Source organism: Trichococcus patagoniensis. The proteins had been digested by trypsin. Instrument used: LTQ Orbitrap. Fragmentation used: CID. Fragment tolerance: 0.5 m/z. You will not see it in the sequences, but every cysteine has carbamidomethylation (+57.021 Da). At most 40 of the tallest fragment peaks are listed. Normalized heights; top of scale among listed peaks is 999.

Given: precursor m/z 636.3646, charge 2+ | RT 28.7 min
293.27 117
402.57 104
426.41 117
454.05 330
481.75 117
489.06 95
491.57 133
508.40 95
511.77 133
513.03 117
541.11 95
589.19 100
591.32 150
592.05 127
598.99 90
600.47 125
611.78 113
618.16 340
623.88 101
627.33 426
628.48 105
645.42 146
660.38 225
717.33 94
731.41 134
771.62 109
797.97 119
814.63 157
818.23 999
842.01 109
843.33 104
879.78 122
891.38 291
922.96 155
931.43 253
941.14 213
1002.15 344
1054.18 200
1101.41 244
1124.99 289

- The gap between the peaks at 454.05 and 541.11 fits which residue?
  The separation is 87.06, consistent with serine (S) at residue mass 87.03.

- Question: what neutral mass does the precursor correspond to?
  From (m/z − 1.00728) × 2 we get 1270.715 Da.

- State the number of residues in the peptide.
  13 residues in total.

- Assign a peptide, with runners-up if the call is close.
  AVVALSAEEAIAK (99%)

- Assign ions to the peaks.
  b5 = 454.05; y5-H2O or a6 = 513.03; b6 = 541.11; prec-H2O 2+ = 627.33; y6 = 660.38; y7 = 731.41; y8 = 818.23; y9 = 931.43; b10 = 941.14; y10 = 1002.15; y11 = 1101.41